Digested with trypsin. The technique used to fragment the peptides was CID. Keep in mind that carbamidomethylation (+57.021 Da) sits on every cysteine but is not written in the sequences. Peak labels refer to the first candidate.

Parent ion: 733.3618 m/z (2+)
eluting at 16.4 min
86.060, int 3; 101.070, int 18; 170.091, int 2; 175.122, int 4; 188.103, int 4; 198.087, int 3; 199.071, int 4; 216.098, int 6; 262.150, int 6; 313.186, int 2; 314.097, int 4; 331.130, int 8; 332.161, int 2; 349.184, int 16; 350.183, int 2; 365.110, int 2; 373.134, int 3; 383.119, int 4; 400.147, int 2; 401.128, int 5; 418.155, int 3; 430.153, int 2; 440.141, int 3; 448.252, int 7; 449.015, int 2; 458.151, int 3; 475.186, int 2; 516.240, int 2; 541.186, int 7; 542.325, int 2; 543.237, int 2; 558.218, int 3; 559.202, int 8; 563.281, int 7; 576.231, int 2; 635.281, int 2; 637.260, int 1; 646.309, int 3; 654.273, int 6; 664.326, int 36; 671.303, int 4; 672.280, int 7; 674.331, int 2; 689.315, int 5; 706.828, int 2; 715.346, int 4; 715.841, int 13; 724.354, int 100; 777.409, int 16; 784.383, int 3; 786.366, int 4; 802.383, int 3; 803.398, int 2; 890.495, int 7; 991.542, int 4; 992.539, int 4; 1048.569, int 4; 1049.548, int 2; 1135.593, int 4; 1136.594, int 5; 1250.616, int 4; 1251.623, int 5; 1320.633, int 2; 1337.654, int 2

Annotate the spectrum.
175.122,y1+ +R
262.150,y2+ +S
349.184,y3+ +S
448.252,y4+ +V
563.281,y5+ +D
664.326,y6+ +T
777.409,y7+ +I
890.495,y8+ +L
991.542,y9+ +T
1048.569,y10+ +G
1135.593,y11+ +S
1250.616,y12+ +D
1337.654,y13+ +S
216.098,b2+ +QS
331.130,b3+ +D
418.155,b4+ +S
475.186,b5+ +G
576.231,b6+ +T
689.315,b7+ +L
802.383,b8+ +I
332.161,y3-NH3+
646.309,y6-H2O+
1320.633,y13-NH3+
198.087,b2-H2O+
199.071,b2-NH3+
314.097,b3-NH3+
400.147,b4-H2O+
401.128,b4-NH3+
458.151,b5-NH3+
558.218,b6-H2O+
559.202,b6-NH3+
671.303,b7-H2O+
672.280,b7-NH3+
784.383,b8-H2O+
101.070,a1+
188.103,a2+
724.354,p-H2O++
992.539,y9+ isotope
1136.594,y11+ isotope
1251.623,y12+ isotope

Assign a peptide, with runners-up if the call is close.
1. QSDSGTLITDVSSR (0.99)

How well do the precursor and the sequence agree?
The deviation from the calculated m/z of 733.3601 is +2.3 ppm.

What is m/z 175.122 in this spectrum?
For m/z 175.122, the assignment is y1+: the last residue (R), charge 1+.

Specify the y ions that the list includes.
y1, y2, y3, y4, y5, y6, y7, y8, y9, y10, y11, y12 and y13.

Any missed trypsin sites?
There are none.